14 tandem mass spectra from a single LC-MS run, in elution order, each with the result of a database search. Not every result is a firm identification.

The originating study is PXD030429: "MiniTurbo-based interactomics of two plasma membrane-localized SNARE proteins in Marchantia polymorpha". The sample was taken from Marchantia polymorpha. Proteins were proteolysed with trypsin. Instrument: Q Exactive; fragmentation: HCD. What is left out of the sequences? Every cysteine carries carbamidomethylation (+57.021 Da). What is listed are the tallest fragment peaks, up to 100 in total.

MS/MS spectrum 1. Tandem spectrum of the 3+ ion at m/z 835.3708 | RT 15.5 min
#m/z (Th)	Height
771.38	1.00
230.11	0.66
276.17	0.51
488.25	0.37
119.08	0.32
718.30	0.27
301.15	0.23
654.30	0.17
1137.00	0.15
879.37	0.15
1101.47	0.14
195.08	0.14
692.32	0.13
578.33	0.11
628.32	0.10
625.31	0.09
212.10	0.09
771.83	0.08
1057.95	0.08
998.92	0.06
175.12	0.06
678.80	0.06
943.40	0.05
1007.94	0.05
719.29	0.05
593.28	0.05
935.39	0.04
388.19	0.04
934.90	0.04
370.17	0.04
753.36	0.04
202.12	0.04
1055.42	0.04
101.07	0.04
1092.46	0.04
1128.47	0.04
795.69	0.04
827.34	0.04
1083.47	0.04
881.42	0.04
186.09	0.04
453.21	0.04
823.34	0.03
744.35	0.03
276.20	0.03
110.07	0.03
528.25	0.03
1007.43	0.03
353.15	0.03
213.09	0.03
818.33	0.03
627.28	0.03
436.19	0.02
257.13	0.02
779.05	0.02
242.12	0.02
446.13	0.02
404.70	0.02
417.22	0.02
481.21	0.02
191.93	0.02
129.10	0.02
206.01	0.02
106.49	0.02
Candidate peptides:
* TQASTQQSQGEGDTSDQQHPDTR via the M+2 peak 90%
Peak identities: imm Q at 101.07, imm H at 110.07, y1 at 175.12, internal QG at 186.09, a2 at 202.12, b2-H2O at 212.10, b2-NH3 at 213.09, b2 at 230.11, internal QQ at 257.13, y2 at 276.17, b3 at 301.15, b4-H2O at 370.17, b4 at 388.19, y4 at 488.25, y5 at 625.31, y12^2+ at 678.80, y6 at 753.36, y14^2+ at 771.83, y15-NH3^2+ at 827.34, y16^2+ at 879.37, y7 at 881.42, y17-NH3^2+ at 934.90, y17^2+ at 943.40, b19-H2O^2+ at 998.92, y18^2+ at 1007.43, y19^2+ at 1057.95, y20-H2O^2+ at 1092.46, y20^2+ at 1101.47, y21-NH3^2+ at 1128.47, y21^2+ at 1137.00

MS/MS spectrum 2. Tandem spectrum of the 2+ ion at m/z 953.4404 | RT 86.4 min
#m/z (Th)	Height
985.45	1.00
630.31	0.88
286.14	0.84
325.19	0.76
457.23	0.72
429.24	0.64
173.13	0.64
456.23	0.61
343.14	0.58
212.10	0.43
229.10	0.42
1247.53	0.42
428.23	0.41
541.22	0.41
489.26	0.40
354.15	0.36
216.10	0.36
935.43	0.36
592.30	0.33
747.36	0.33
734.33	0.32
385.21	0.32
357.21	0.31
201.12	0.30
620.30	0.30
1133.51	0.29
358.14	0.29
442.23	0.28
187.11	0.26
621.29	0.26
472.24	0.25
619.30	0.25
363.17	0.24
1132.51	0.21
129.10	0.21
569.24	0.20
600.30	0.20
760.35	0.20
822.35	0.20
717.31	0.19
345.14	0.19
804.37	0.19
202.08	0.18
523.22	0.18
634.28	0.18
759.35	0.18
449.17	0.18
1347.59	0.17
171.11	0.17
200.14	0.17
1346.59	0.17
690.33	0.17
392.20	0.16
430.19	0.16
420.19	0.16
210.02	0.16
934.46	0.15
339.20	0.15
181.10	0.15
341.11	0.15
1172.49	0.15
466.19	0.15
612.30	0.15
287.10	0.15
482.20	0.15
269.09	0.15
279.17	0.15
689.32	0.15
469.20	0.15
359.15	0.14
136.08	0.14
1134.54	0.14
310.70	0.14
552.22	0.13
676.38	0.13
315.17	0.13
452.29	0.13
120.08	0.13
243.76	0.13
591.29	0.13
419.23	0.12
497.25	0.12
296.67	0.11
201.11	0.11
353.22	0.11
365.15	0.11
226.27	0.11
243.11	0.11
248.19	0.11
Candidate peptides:
* SIDNGAVDFPEEPDEAAK via the M+2 peak 90%
Peak identities: imm F at 120.08, y1-H2O at 129.10, a2 at 173.13, b2 at 201.12, internal AVD at 286.14, internal DNG at 287.10, b4 at 430.19, b5-H2O at 469.20, b6-NH3 at 541.22, y6-H2O at 612.30, y6 at 630.31, y7 at 759.35, y7 M+1 at 760.35, y9 at 985.45, y10 at 1132.51, y10 M+1 at 1133.51, y11 at 1247.53, y12 at 1346.59, y12 M+1 at 1347.59

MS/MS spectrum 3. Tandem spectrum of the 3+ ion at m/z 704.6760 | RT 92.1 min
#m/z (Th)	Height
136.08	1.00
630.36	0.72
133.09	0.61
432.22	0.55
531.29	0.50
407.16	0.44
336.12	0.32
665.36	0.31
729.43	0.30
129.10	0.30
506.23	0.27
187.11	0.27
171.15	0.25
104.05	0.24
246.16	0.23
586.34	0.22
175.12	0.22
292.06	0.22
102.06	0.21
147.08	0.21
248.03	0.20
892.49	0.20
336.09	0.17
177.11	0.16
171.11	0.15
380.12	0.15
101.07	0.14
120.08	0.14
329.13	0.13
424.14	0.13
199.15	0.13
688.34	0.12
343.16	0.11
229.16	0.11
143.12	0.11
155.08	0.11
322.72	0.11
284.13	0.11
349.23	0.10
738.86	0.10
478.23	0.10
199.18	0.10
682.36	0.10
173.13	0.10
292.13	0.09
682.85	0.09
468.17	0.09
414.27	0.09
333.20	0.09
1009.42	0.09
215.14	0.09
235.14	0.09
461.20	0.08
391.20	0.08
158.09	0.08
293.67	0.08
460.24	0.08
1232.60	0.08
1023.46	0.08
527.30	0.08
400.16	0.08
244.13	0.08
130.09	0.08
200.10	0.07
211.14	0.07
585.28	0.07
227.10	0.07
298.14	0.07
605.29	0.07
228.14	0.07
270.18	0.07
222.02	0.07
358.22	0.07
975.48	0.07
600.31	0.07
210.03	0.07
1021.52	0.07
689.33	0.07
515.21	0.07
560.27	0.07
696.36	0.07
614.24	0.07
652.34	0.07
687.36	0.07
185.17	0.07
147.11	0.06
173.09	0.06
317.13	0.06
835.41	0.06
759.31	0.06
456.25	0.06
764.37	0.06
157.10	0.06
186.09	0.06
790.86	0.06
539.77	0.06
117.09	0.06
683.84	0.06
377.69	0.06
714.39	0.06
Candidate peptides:
* DGYAVVASDGPGEYVVVGEAR via the M+2 peak 99%
Peak identities: imm E at 102.06, imm Y at 136.08, y1-NH3 at 158.09, y1 at 175.12, y2 at 246.16, internal AVV at 270.18, internal PGE at 284.13, internal GYA at 292.13, b3 at 336.12, internal GYAV at 391.20, b4 at 407.16, y4 at 432.22, a5 at 478.23, b5 at 506.23, y5 at 531.29, b6 at 605.29, y6 at 630.36, y7 at 729.43, y8 at 892.49, y9 at 1021.52

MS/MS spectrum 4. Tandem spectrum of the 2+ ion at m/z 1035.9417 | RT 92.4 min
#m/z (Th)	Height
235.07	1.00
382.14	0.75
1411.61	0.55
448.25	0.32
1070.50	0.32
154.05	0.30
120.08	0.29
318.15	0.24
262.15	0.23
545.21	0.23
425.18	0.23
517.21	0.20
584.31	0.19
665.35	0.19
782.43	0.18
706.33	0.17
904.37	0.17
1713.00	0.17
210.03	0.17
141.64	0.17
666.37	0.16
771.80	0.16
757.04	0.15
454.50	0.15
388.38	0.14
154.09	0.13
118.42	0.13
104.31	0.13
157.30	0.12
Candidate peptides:
* SM[Oxidation]FYNPEDSSDSFVSVSR via the M+1 peak 80%
Peak identities: imm F at 120.08, b2 at 235.07, y2 at 262.15, b3 at 382.14, internal FYN at 425.18, y4 at 448.25, a4 at 517.21, b4 at 545.21, y13^2+ at 706.33, y10 at 1070.50, y13 at 1411.61

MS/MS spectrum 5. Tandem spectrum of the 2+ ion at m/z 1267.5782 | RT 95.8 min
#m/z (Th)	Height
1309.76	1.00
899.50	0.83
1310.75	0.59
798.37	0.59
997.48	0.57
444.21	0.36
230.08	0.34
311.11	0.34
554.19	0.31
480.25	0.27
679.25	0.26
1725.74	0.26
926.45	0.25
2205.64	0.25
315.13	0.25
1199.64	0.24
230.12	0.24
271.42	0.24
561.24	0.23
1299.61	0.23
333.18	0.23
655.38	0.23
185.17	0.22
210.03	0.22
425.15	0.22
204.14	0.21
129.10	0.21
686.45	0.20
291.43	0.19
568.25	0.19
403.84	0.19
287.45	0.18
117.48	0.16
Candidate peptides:
* YM[Oxidation]NEAALGDANADAIAQGNFFEGK via the M+1 peak 90%
Peak identities: y1-H2O at 129.10, y2 at 204.14, b2 at 311.11, internal NEA at 315.13, y3 at 333.18, b3 at 425.15, y4 at 480.25, b4 at 554.19, b6-NH3 at 679.25, y7 at 798.37, y8 at 926.45, y9 at 997.48

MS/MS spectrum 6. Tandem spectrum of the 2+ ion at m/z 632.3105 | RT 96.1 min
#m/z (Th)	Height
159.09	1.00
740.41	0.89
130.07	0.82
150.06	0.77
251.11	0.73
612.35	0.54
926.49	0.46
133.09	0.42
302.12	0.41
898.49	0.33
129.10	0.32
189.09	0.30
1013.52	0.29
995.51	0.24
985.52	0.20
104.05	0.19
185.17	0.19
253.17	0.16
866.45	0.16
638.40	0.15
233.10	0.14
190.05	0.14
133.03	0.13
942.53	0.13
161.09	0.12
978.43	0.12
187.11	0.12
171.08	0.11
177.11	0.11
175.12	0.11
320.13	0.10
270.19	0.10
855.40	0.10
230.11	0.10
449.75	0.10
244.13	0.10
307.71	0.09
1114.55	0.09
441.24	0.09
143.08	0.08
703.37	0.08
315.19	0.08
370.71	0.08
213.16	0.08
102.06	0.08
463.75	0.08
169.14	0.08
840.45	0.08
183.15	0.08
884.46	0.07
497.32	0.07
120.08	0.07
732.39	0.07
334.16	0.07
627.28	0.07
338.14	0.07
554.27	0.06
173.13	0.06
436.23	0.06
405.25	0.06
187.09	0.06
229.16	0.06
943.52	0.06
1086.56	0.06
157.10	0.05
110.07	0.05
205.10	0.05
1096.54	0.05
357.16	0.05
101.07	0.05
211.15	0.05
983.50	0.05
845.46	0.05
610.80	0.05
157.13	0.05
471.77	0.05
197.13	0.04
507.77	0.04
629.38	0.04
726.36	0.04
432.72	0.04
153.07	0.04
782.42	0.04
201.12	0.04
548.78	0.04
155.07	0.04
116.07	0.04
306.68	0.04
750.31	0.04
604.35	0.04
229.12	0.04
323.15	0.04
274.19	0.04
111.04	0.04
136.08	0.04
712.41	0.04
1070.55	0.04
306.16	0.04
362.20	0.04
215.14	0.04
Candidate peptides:
* IRLNDQWSTM 99%
Peak identities: imm Q at 101.07, imm M at 104.05, y1 at 150.06, imm W at 159.09, internal ST-CO at 161.09, internal ST-H2O at 171.08, internal ST at 189.09, y2-H2O at 233.10, y2 at 251.11, b2-NH3 at 253.17, b2 at 270.19, b5^2+ at 306.68, y3-H2O at 320.13, y3 at 338.14, b6-NH3^2+ at 362.20, b6^2+ at 370.71, b7^2+ at 463.75, b4 at 497.32, b9-H2O^2+ at 548.78, b5 at 612.35, a6 at 712.41, b6 at 740.41, a7 at 898.49, b7 at 926.49, a8 at 985.52, b8-H2O at 995.51, b8 at 1013.52

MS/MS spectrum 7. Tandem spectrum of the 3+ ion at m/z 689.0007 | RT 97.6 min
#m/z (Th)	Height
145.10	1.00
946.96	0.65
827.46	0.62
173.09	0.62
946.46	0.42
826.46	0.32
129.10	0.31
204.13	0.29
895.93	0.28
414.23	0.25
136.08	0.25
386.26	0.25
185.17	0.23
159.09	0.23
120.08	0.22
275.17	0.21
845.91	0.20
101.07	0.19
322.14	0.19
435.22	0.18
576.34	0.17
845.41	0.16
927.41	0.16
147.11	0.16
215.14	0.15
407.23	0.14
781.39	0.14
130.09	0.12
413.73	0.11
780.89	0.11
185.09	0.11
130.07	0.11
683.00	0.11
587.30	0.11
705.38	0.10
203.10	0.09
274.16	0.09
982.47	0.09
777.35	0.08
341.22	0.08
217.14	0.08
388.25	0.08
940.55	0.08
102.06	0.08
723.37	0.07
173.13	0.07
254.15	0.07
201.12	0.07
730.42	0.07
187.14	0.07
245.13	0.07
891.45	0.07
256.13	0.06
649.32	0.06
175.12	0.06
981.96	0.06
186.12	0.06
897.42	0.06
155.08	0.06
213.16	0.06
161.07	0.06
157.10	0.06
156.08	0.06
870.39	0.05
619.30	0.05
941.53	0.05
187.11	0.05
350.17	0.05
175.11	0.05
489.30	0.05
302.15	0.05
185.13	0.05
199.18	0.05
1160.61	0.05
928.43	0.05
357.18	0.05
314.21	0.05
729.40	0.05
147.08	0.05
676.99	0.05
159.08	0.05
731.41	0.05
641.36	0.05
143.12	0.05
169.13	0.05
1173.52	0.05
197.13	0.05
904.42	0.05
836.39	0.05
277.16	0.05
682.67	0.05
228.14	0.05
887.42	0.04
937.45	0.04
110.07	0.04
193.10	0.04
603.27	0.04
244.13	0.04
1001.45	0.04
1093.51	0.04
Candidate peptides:
* TATTEDRPVSDWESTLAGK via the M+1 peak 99%
Peak identities: imm E at 102.06, y1-H2O at 129.10, y1-NH3 at 130.09, a2 at 145.10, y1 at 147.11, b2-H2O at 155.08, imm W at 159.09, b2 at 173.09, y2-H2O at 186.12, y2-NH3 at 187.11, y2 at 204.13, b3-H2O at 256.13, y3 at 275.17, b4-H2O at 357.18, y4 at 388.25, y5 at 489.30, y6 at 576.34, p-H2O^3+ at 682.67, p-H2O^3+ M+1 at 683.00, y7 at 705.38, y13^2+ at 723.37, y14^2+ at 780.89, y14^2+ M+1 at 781.39, y15^2+ at 845.41, y15^2+ M+1 at 845.91, y16-NH3^2+ at 887.42, y8 at 891.45, y16^2+ at 895.93, y17-H2O^2+ at 937.45, y17^2+ at 946.46, y17^2+ M+1 at 946.96, y18^2+ at 981.96, y10 at 1093.51

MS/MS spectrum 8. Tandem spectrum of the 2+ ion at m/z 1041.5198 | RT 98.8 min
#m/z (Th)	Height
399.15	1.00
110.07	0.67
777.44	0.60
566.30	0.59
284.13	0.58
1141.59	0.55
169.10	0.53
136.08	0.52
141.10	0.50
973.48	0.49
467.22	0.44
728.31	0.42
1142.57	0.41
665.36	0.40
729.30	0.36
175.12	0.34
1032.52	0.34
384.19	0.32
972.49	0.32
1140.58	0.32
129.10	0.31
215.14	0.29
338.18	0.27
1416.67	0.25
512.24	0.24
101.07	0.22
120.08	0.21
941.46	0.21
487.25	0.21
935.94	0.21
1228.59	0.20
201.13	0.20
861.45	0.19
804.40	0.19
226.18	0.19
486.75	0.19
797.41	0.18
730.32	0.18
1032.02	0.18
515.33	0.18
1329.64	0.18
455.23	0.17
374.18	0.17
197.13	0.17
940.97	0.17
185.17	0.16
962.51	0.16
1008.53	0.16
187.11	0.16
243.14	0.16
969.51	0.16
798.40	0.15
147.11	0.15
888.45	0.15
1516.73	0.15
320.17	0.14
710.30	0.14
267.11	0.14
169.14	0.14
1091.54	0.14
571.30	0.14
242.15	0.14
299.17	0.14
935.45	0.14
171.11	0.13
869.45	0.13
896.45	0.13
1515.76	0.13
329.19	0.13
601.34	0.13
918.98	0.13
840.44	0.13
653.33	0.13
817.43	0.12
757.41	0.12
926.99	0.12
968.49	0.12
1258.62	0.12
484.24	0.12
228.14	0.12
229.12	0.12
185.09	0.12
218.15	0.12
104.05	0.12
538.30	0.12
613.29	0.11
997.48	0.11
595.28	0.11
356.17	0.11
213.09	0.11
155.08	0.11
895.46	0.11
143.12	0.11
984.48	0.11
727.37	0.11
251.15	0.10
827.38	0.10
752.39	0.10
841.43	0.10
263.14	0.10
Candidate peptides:
* SLHEVVSTHETGSSDVLQR via the M+1 peak 99%
Peak identities: imm Q at 101.07, imm H at 110.07, y1 at 175.12, b2 at 201.13, b3-H2O at 320.17, b3 at 338.18, b4 at 467.22, b9-H2O^2+ at 486.75, b9-H2O^2+ M+1 at 487.25, y4 at 515.33, a5 at 538.30, b5 at 566.30, b6 at 665.36, b7 at 752.39, y8 at 861.45, y17^2+ at 940.97, y17^2+ M+1 at 941.46, y9 at 962.51, b9-H2O at 972.49, b9-H2O M+1 at 973.48, y18^2+ at 997.48, p-H2O^2+ at 1032.02, p-NH3^2+ at 1032.52, y10 at 1091.54, y11 at 1228.59, y12 at 1329.64, y13 at 1416.67, y14 at 1515.76

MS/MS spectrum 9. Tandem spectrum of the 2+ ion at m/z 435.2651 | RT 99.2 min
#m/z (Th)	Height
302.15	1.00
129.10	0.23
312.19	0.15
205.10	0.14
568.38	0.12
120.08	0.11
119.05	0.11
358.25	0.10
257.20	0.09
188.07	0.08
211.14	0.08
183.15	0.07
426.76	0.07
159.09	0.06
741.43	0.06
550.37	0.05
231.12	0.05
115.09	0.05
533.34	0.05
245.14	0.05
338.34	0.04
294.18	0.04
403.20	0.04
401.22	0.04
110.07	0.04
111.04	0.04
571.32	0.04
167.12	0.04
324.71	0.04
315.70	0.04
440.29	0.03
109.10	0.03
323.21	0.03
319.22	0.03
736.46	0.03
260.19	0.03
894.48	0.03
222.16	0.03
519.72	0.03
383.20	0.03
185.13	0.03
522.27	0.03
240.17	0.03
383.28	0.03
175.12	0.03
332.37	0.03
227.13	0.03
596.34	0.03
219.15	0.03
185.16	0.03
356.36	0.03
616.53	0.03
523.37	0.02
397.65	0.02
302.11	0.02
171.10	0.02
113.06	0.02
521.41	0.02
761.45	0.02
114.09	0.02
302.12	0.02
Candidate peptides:
* KKPLTPW 98%
Peak identities: imm W at 159.09, internal PL-CO at 183.15, y1 at 205.10, internal PL at 211.14, b2-NH3 at 240.17, b2 at 257.20, internal PLT-H2O at 294.18, y2 at 302.15, internal PLT at 312.19, b6-NH3^2+ at 324.71, y3 at 403.20, p-NH3^2+ at 426.76, internal KPLT at 440.29, b5-H2O at 550.37, b5 at 568.38, y6 at 741.43

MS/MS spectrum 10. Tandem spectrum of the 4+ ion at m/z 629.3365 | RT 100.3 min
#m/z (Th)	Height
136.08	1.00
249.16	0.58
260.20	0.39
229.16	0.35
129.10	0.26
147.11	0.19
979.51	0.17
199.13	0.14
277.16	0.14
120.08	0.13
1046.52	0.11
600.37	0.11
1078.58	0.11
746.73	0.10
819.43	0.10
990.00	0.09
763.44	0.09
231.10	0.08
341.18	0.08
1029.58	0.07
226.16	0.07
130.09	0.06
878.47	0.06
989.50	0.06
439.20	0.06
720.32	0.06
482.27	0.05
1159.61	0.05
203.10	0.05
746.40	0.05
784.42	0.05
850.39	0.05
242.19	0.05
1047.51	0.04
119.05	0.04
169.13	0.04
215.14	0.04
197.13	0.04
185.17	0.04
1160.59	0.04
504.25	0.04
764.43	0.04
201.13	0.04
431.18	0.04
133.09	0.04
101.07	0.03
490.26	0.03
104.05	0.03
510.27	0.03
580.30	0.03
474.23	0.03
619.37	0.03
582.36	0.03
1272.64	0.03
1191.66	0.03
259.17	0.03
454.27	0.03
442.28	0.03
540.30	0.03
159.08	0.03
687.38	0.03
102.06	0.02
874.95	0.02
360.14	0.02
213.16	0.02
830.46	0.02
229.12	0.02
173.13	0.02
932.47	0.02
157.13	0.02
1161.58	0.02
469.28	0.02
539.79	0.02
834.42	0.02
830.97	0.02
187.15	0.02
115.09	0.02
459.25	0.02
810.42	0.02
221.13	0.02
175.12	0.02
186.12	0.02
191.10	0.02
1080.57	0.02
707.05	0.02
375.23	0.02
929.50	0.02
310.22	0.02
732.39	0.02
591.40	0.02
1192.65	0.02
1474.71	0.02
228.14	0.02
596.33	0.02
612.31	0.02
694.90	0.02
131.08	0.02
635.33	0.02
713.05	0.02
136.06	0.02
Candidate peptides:
* YLTEEAFKGSPVIVTDYPKDIK via the M+1 peak 99%
Peak identities: imm E at 102.06, imm F at 120.08, y1-H2O at 129.10, y1-NH3 at 130.09, imm Y at 136.08, y1 at 147.11, internal PV-CO at 169.13, internal VT-CO at 173.13, internal VI-CO at 185.17, internal KG at 186.12, internal LT-CO at 187.15, internal PV at 197.13, internal VT at 201.13, internal TE-CO at 203.10, internal VI at 213.16, internal LT at 215.14, internal PK at 226.16, internal DI at 229.12, internal TE at 231.10, y2-H2O at 242.19, a2 at 249.16, y2 at 260.20, b2 at 277.16, internal PVI at 310.22, internal PKD at 341.18, internal TEE at 360.14, y3 at 375.23, internal TEEA at 431.18, internal PKDI at 454.27, y8^2+ at 490.26, internal DYPK at 504.25, y9^2+ at 539.79, y9^2+ M+1 at 540.30, y5-H2O at 582.36, y10^2+ at 596.33, y5 at 600.37, b11^2+ at 612.31, y20^3+ at 746.40, y20^3+ M+1 at 746.73, y6 at 763.44, y15^2+ at 830.46, y7 at 878.47, y8 at 979.51, y9 at 1078.58, y10 at 1191.66

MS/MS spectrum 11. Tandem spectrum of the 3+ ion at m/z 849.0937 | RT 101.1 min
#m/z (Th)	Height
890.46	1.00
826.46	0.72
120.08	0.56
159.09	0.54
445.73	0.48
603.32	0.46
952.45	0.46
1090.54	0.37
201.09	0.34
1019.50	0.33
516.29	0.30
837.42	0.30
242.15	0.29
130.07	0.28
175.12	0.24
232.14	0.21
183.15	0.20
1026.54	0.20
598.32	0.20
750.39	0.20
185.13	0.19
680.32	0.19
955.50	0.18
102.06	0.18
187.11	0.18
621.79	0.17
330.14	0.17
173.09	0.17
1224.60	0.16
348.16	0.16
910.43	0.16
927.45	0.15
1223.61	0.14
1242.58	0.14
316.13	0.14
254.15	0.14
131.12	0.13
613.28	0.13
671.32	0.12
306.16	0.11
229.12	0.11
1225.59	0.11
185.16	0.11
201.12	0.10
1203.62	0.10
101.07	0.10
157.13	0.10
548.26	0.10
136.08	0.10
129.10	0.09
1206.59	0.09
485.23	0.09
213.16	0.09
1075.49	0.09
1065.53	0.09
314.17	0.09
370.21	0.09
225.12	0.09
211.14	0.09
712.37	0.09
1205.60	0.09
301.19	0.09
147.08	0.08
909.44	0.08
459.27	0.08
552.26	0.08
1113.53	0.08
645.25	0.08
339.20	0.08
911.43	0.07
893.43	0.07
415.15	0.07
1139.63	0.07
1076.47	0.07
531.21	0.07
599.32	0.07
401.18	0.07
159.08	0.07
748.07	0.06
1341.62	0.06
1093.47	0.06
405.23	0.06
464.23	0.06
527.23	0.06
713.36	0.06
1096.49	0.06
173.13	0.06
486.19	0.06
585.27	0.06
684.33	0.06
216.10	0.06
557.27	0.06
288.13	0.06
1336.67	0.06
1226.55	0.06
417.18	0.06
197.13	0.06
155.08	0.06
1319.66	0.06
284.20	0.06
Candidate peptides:
* LQQDLNNTWEVLAEPIQM[Oxidation]VMR via the M+1 peak 99%
Peak identities: imm Q at 101.07, imm E at 102.06, imm W at 159.09, y1 at 175.12, b2-NH3 at 225.12, b2 at 242.15, internal VLA at 284.20, y2 at 306.16, internal LAE at 314.17, internal NNT at 330.14, internal PIQ at 339.20, b3 at 370.21, y3 at 405.23, y7^2+ at 445.73, b4 at 485.23, y4 at 552.26, b5 at 598.32, y5 at 680.32, b6 at 712.37, y7-CH4SO at 826.46, y7 at 890.46, b8-H2O at 909.44, b8-NH3 at 910.43, b8 at 927.45, y8-CH4SO at 955.50, y8 at 1019.50, y9-CH4SO at 1026.54, y9 at 1090.54, b9 at 1113.53, y10-CH4SO at 1139.63, y10 at 1203.62, b10 at 1242.58

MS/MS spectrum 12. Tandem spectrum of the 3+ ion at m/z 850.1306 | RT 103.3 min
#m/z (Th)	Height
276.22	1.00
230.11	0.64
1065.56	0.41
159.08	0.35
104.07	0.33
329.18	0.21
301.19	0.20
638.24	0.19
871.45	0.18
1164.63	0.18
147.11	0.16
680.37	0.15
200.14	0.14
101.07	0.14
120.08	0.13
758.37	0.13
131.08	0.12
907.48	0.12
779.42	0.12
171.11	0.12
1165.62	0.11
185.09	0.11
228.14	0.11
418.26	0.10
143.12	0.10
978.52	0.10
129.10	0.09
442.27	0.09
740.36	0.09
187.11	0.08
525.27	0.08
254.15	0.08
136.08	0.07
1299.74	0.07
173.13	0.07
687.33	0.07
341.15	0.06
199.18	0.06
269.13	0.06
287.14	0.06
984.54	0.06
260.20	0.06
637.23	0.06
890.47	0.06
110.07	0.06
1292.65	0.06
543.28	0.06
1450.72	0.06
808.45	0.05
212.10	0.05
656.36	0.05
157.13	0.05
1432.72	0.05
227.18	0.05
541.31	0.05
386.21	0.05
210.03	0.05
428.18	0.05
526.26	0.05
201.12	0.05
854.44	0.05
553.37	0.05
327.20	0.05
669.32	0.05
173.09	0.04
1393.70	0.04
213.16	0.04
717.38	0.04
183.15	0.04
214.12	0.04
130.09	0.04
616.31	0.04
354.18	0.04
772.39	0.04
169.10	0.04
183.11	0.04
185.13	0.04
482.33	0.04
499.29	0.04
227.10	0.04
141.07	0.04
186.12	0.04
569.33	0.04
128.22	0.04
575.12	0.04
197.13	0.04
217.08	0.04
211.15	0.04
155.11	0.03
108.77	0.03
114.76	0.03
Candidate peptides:
* SAAVSEAAALLLGTQVSAQVFDSAIK via the M+1 peak 99%
Peak identities: imm Q at 101.07, imm F at 120.08, y1-H2O at 129.10, y1-NH3 at 130.09, a2 at 131.08, b2-H2O at 141.07, internal AV-CO at 143.12, y1 at 147.11, internal AL-CO at 157.13, b2 at 159.08, internal VS-H2O at 169.10, internal AV at 171.11, internal AL at 185.13, internal VS at 187.11, internal LL-CO at 199.18, internal QV-CO at 200.14, y4-NH3^2+ at 201.12, b3-H2O at 212.10, internal AAA at 214.12, internal SE at 217.08, internal LL at 227.18, internal QV at 228.14, b3 at 230.11, y2 at 260.20, internal GTQ-H2O at 269.13, internal GTQ at 287.14, a4 at 301.19, internal AAAL at 327.20, b4 at 329.18, internal GTQV at 386.21, y4 at 418.26, b8-H2O at 669.32, y6 at 680.37, b8 at 687.33, y14-NH3^2+ at 717.38, b9-H2O at 740.36, b9 at 758.37, y7 at 779.42, b10 at 871.45, y8-NH3 at 890.47, y8 at 907.48, y9 at 978.52, b11 at 984.54, y10 at 1065.56, y11 at 1164.63, y14-H2O at 1432.72

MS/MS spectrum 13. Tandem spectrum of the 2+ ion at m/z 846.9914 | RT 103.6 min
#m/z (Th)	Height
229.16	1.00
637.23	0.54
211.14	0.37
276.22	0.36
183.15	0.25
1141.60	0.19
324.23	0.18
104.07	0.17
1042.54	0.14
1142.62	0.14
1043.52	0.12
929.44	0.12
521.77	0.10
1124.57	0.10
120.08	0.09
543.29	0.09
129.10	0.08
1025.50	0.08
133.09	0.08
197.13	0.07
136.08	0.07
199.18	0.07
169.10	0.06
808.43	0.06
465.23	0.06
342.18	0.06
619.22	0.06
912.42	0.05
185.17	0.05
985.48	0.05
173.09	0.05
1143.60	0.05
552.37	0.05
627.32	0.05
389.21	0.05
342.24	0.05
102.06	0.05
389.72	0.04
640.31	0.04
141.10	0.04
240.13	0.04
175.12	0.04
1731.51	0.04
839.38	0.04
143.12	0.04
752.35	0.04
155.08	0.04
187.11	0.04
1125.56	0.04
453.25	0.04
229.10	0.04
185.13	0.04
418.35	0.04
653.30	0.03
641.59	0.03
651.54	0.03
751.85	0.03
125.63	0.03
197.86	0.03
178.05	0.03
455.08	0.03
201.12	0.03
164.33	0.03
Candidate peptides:
* QSVTHSFAALVPLLPL 80%
Peak identities: imm F at 120.08, y2-H2O at 211.14, y2 at 229.16, y3-H2O at 324.23, y3 at 342.24, b9^2+ at 465.23, b10^2+ at 521.77, y5 at 552.37, b6 at 640.31, b9-NH3 at 912.42, b9 at 929.44, b10-NH3 at 1025.50, b10 at 1042.54, b11-NH3 at 1124.57, b11 at 1141.60

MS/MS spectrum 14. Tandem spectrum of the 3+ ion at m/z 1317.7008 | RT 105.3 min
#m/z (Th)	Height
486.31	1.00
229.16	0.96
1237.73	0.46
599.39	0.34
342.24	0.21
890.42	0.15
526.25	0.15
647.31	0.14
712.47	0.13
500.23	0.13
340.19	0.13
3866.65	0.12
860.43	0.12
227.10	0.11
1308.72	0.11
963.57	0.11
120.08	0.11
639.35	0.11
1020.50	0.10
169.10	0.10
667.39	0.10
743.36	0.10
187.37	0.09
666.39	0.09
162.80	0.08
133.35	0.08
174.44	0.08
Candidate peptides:
* SSSISVAEVATTALSN[Deamidated]LLLDPELAEEAPAEDIILPLTR via the M+1 peak 35%
* SSSISVAEVATTALSNLLLDPELAEEAPAEDIILPLTR via the M+2 peak 25%
A deamidated peptide is hard to tell from a heavier isotope of the unmodified one.
Peak identities for the leading candidate: internal PEL at 340.19, y4 at 486.31, internal PAEDI at 526.25, y5 at 599.39, y6 at 712.47, b8-H2O at 743.36, b9 at 860.43, y11 at 1237.73